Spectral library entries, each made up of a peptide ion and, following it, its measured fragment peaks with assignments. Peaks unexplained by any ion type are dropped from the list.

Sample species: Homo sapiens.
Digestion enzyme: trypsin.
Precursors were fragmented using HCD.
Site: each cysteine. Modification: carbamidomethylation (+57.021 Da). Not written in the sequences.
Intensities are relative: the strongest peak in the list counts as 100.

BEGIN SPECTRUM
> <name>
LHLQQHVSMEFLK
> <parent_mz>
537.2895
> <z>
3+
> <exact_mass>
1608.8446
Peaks
110.072:67.0 imm. H
120.081:58.0 imm. F
129.103:49.5 y1-H2O+
130.087:29.2 y1-NH3+
147.113:36.0 y1+
219.080:6.3 int. SM
223.156:28.3 a2+
242.151:9.3 int. LQ
251.151:100.0 b2+
260.198:16.6 y2+
277.119:6.4 int. EF
348.123:13.6 int. SME
364.235:18.9 b3+
370.210:6.8 int. LQQ
379.209:32.5 b6++
407.266:18.8 y3+
428.745:9.8 b7++
463.255:18.9 b8-H2O++
472.262:17.3 b8++
492.294:9.0 b4+
495.193:11.3 int. SMEF
495.759:10.9 y8++
499.595:30.6 y12+++
499.929:34.5 y12+++ 13C
507.267:17.4 int. HLQQ
518.300:7.3 y4-H2O+
550.780:6.5 y9-H2O++
551.279:10.4 y9-NH3++
602.301:25.0 b10++
614.810:8.7 y10-H2O++
615.309:10.8 y10-NH3++
620.354:17.7 b5+
667.350:9.4 y5+
680.357:24.6 y11++
754.382:67.0 y6+
757.412:15.4 b6+
853.452:24.1 y7+
990.514:11.8 y8+
END SPECTRUM
Probability correct: 99%

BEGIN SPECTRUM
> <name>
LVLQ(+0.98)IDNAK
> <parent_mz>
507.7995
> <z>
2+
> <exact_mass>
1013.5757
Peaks
129.103:7.9 y1-H2O+
147.114:5.1 y1+
185.166:100.0 a2+
213.161:43.2 b2+
215.140:10.2 int. LQ(+0.98)-CO
218.151:3.4 y2+
243.135:13.3 int. LQ(+0.98)
315.166:3.5 y3-NH3+
332.194:12.5 y3+
401.722:3.3 y7++
430.198:3.7 y4-NH3+
447.223:13.9 y4+
560.307:30.6 y5+
671.342:7.7 y6-H2O+
689.350:29.6 y6+
802.435:57.3 y7+
901.505:5.8 y8+
END SPECTRUM
Probability correct: 99%